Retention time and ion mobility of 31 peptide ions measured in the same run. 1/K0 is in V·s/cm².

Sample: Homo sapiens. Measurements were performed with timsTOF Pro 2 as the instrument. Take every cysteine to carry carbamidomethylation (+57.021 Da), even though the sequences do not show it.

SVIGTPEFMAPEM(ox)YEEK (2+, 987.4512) RT 74.5 min; 1/K0 = 1.172
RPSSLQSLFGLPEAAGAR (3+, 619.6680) RT 76.4 min; 1/K0 = 0.921
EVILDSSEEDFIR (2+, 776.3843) RT 73.1 min; 1/K0 = 1.093
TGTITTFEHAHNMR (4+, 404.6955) RT 36.0 min; 1/K0 = 0.758
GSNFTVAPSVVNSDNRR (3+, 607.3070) RT 48.7 min; 1/K0 = 0.900
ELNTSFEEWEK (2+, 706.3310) RT 64.6 min; 1/K0 = 0.995
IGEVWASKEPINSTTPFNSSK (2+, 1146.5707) RT 65.9 min; 1/K0 = 1.293
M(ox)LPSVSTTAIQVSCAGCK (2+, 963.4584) RT 63.6 min; 1/K0 = 1.143
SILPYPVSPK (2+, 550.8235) RT 65.0 min; 1/K0 = 0.901
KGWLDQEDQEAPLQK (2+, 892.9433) RT 55.6 min; 1/K0 = 1.129
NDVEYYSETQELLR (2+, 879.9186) RT 70.1 min; 1/K0 = 1.103
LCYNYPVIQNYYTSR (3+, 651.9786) RT 73.0 min; 1/K0 = 0.899
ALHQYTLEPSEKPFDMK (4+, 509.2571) RT 57.4 min; 1/K0 = 0.869
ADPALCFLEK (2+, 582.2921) RT 69.3 min; 1/K0 = 0.902
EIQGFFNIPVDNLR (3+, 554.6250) RT 90.5 min; 1/K0 = 0.849
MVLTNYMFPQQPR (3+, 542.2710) RT 76.4 min; 1/K0 = 0.831
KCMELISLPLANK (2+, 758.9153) RT 70.3 min; 1/K0 = 1.056
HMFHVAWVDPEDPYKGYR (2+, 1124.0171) RT 65.3 min; 1/K0 = 1.273
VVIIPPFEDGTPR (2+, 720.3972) RT 76.9 min; 1/K0 = 1.008
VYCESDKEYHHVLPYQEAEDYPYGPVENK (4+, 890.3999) RT 60.0 min; 1/K0 = 0.961
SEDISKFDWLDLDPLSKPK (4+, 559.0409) RT 88.2 min; 1/K0 = 0.887
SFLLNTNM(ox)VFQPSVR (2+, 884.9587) RT 80.6 min; 1/K0 = 1.106
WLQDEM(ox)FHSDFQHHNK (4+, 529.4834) RT 46.6 min; 1/K0 = 0.839
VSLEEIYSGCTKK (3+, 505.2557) RT 55.6 min; 1/K0 = 0.807
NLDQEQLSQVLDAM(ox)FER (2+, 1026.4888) RT 83.5 min; 1/K0 = 1.189
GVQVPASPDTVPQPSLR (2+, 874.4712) RT 63.6 min; 1/K0 = 1.118
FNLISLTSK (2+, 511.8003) RT 72.0 min; 1/K0 = 0.869
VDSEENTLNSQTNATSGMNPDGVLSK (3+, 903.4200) RT 62.9 min; 1/K0 = 1.025
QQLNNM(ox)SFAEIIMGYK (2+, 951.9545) RT 85.8 min; 1/K0 = 1.141
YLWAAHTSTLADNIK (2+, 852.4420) RT 62.9 min; 1/K0 = 1.152
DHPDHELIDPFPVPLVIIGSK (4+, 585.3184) RT 97.6 min; 1/K0 = 0.898